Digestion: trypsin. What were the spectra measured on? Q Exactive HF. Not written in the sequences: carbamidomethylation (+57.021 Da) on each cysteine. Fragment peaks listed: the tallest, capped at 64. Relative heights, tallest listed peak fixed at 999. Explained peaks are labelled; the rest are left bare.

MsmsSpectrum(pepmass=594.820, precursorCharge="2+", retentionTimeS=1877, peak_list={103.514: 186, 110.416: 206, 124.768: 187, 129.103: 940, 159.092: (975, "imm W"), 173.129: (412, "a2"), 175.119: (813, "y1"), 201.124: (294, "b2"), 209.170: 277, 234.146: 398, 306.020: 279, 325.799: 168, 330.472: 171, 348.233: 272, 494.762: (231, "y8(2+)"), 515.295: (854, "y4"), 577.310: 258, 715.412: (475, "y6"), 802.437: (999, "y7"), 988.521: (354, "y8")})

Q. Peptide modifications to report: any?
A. No, nothing to report.

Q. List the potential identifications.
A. VTWSTVPKDR
Estimated confidence: 0.99

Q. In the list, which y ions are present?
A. y1, y4, y6, y7 and y8.

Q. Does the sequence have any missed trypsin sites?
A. Yes, 1: after K8.

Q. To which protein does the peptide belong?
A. Neural cell adhesion molecule L1-like protein (CHL1, O00533), residues 828 to 837.